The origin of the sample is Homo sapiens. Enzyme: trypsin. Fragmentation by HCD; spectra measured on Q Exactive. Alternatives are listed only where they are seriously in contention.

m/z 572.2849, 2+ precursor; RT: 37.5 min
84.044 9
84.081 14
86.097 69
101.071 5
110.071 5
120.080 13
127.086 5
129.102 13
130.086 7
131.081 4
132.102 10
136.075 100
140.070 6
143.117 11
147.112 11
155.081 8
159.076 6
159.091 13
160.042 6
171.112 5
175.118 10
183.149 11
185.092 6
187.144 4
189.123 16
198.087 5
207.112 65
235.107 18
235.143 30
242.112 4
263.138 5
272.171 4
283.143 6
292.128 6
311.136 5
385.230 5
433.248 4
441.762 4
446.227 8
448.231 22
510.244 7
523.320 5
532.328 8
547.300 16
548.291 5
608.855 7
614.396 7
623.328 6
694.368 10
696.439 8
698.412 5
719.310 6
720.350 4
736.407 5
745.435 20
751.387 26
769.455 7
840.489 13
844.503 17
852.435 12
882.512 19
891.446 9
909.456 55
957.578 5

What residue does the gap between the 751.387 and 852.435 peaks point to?
The spacing comes out at 101.048. That corresponds to threonine (T), residue mass 101.048.

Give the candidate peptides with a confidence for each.
AYGTGFVGCLR (99%)

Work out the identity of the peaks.
136.075 immonium Y, 86.097 immonium L/I, 207.112 a2, 909.456 y9, 751.387 y7, 448.231 y4, 235.107 b2, 547.300 y5, 120.080 immonium F, 852.435 y8, 175.118 y1, 694.368 y6, 891.446 y9-H2O, 446.227 y9-H2O++, 159.076 internal GT, 292.128 b3, 131.081 internal GT-CO

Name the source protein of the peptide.
Agrin (AGRN, O00468), residues 2031 to 2041.

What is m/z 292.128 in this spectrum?
m/z 292.128 represents b3, namely the first 3 residues (AYG), charge 1+.

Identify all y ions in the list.
y1, y4, y5, y6, y7, y8 and y9.

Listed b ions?
b2 and b3.